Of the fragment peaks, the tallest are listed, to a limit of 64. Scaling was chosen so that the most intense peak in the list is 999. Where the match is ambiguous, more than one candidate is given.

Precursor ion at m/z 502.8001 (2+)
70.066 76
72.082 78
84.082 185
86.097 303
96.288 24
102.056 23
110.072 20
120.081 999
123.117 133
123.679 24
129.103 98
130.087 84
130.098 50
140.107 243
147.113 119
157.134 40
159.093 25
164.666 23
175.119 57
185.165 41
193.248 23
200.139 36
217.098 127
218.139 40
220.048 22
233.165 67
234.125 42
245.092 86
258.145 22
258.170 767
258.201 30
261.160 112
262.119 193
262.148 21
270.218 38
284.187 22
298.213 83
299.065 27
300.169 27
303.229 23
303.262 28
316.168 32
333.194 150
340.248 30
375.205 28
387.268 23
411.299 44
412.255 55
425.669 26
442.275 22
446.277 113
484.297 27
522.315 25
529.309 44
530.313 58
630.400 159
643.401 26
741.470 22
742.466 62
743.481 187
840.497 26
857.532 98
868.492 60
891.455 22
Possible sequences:
#1 FNIK[Propionyl]LWK (very likely)
Modified residues: propionylation on K4
Calculated monoisotopic mass: 1003.5855 Da
Explained intensity: 55%
Precursor neutral mass: 1003.586 Da
Annotated peaks: {"K-NH3 immonium": 84.082, "L/I immonium": 86.097, "F immonium": 120.081, "y1-H2O": 129.103, "y1-NH3": 130.087, "y1": 147.113, "W immonium": 159.093, "a2": 234.125, "b2-NH3": 245.092, "b2": 262.119, "int(IK[Propionyl]-CO)": 270.218, "int(IK[Propionyl])": 298.213, "int(LW)": 300.169, "y2-NH3": 316.168, "y2": 333.194, "b3": 375.205, "int(IK[Propionyl]L)": 411.299, "int(NIK[Propionyl])": 412.255, "y3": 446.277, "int(K[Propionyl]LW)": 484.297, "y4": 630.400, "y5": 743.481, "y6-NH3": 840.497, "y6": 857.532}

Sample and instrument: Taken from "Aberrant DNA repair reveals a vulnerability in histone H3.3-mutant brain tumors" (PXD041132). The material is from Homo sapiens. Sample details: strain: U2OS; material: cells (histone gel bands from total extract). Protease used: trypsin. Instrument = Q Exactive HF; fragmentation = HCD.